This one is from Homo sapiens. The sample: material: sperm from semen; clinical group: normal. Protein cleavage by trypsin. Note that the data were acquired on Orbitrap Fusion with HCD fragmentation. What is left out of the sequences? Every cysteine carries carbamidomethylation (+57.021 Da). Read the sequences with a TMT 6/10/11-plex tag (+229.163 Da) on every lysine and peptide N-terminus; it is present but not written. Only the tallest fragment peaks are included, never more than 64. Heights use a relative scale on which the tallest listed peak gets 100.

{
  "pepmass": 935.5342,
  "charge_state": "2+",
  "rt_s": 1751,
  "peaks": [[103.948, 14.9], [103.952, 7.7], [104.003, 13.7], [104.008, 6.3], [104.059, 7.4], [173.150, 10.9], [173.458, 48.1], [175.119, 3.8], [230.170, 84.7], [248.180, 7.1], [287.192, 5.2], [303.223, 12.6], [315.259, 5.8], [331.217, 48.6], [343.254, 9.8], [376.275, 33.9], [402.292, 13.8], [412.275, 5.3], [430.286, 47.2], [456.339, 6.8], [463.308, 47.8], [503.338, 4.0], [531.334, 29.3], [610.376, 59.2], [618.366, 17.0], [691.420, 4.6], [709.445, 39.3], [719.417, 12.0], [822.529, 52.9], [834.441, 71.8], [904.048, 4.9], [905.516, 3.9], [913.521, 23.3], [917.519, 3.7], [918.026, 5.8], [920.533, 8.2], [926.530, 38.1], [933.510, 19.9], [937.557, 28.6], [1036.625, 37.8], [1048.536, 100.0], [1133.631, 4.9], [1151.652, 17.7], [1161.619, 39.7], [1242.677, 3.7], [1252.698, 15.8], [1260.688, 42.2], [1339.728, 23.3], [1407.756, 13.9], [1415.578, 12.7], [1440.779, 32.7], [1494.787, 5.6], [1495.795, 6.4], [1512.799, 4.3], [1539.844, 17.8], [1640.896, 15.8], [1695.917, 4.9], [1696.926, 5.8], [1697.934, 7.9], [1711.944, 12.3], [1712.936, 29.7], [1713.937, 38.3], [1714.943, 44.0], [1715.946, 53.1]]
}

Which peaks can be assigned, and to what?
y1 +K 376.275
y2 +S 463.308
y3 +F 610.376
y4 +V 709.445
y5 +I 822.529
y6 +D 937.557
y7 +V 1036.625
y8 +D 1151.652
y9 +T 1252.698
y10 +S 1339.728
y11 +T 1440.779
y12 +V 1539.844
b1 +T 331.217
b2 +V 430.286
b3 +T 531.334
b4 +S 618.366
b5 +T 719.417
b6 +D 834.441
b7 +V 933.510
b8 +D 1048.536
b9 +I 1161.619
b10 +V 1260.688
b11 +F 1407.756
b12 +S 1494.787
y6-17 920.533
y8-18 1133.631
b2-18 412.275
b10-18 1242.677
a1 303.223
a2 402.292
a3 503.338
a5 691.420
a7 905.516
parent-18^2 926.530
intact tag 230.170
b12 isotope 1495.795

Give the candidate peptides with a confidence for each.
TVTSTDVDIVFSK (confidence 99%)

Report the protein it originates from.
Tubulin polymerization-promoting protein family member 2 (TPPP2, P59282), residues 44 to 56.

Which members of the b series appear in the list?
b1, b2, b3, b4, b5, b6, b7, b8, b9, b10, b11 and b12.